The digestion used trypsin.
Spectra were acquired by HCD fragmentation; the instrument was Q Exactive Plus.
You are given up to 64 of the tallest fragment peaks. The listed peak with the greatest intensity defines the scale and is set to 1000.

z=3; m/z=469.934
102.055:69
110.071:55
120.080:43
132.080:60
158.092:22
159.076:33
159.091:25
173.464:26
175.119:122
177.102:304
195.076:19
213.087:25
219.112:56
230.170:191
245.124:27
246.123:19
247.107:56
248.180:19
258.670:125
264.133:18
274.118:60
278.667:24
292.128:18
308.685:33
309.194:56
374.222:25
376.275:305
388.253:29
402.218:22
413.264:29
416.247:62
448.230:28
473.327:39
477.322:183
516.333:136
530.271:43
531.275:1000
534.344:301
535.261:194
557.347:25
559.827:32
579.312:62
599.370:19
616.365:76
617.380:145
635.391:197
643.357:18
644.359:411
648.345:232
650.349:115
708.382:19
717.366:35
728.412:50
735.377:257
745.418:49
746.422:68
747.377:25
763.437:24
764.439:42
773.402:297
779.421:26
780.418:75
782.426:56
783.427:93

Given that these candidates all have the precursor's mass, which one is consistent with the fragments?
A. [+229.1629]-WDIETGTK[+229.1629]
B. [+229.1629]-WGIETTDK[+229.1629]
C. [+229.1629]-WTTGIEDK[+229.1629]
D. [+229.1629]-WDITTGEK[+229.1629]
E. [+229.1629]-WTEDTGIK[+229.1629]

Choice A ([+229.1629]-WDIETGTK[+229.1629]).

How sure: very strong, 99%
Assignments: {"376.28": "y1", "477.32": "y2", "534.34": "y3", "635.39": "y4", "764.44": "y5", "416.25": "b1", "531.28": "b2", "644.36": "b3", "773.40": "b4", "516.33": "y3-H2O", "258.67": "y3-H2O++", "617.38": "y4-H2O", "309.19": "y4-H2O++", "746.42": "y5-H2O", "388.25": "a1", "616.37": "a3", "159.08": "int(TG)", "102.06": "Imm-E", "159.09": "Imm-W", "230.17": "whole tag"}